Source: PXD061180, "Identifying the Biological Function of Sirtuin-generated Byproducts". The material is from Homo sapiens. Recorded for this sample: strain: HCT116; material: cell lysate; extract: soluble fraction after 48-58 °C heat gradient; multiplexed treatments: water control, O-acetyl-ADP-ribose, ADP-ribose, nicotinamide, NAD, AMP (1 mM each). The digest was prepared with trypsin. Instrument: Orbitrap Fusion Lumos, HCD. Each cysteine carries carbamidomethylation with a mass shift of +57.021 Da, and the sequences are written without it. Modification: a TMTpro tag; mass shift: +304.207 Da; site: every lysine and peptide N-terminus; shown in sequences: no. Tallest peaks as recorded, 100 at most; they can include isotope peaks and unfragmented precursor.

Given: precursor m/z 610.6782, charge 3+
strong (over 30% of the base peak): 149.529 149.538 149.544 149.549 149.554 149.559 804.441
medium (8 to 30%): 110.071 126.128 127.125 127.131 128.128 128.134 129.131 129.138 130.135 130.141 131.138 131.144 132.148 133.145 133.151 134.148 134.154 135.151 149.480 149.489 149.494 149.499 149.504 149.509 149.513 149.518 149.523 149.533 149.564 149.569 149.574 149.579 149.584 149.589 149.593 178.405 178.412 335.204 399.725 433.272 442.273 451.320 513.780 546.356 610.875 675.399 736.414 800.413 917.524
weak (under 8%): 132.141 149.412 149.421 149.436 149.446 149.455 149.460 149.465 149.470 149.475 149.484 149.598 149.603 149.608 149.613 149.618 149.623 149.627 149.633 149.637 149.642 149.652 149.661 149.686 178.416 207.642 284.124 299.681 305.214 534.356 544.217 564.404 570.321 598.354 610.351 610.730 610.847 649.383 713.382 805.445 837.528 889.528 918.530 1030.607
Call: QLEELLSDM(ox)K
Posterior probability: 0.90
Next best: none
Calculated mass: 1829.0101 Da | Intensity explained: 29% | Backbone bonds with an ion: 9 of 9
Assignments: 126.128 -> tag reporter, 127.125 -> tag reporter, 127.131 -> tag reporter, 128.128 -> tag reporter, 128.134 -> tag reporter, 129.131 -> tag reporter, 129.138 -> tag reporter, 130.135 -> tag reporter, 130.141 -> tag reporter, 131.138 -> tag reporter, 131.144 -> tag reporter, 132.141 -> tag reporter, 132.148 -> tag reporter, 133.145 -> tag reporter, 133.151 -> tag reporter, 134.148 -> tag reporter, 134.154 -> tag reporter, 135.151 -> tag reporter, 299.681 -> y2^2, 305.214 -> cleaved tag, 433.272 -> b1, 451.320 -> y1, 534.356 -> y2-CH4SO, 546.356 -> b2, 598.354 -> y2, 649.383 -> y3-CH4SO, 675.399 -> b3, 713.382 -> y3, 736.414 -> y4-CH4SO, 800.413 -> y4, 804.441 -> b4, 805.445 -> b4 13C, 889.528 -> a5, 917.524 -> b5, 918.530 -> b5 13C, 1030.607 -> b6